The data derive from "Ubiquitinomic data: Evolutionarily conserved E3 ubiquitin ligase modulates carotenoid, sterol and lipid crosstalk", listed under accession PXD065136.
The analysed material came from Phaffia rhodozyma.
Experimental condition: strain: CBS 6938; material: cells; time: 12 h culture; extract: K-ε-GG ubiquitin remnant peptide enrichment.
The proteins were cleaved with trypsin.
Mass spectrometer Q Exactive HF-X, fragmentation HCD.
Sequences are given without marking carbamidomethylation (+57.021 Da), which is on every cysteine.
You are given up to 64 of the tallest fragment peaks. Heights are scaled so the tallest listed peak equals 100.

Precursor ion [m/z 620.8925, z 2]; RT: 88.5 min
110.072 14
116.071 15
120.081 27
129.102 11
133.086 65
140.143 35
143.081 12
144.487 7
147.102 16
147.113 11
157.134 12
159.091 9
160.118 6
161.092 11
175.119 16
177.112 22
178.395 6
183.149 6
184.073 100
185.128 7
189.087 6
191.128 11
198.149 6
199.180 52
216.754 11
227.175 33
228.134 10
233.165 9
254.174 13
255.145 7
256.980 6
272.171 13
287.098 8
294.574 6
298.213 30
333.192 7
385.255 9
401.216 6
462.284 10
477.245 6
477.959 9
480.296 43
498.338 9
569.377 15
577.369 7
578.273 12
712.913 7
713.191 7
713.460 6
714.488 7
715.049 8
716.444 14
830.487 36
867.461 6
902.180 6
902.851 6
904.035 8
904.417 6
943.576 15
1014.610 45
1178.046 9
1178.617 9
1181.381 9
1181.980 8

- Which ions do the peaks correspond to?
  175.119 → y1
272.171 → y2
385.255 → y3
498.338 → y4
569.377 → y5
716.444 → y6
830.487 → y7
943.576 → y8
1014.610 → y9
227.175 → b2
298.213 → b3
255.145 → y2-NH3
199.180 → a2
120.081 → Imm-F

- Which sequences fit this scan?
  1. LIAINFAILPR (prob. 0.99)

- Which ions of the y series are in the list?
  y1, y2, y3, y4, y5, y6, y7, y8 and y9.

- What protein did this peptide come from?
  Glycylpeptide N-tetradecanoyltransferase (A0A0F7SRB5), residues 319 to 329.

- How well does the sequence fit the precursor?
  Using the theoretical m/z of 620.8924, one obtains an error of +0.1 ppm.

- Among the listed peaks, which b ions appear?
  b2 and b3.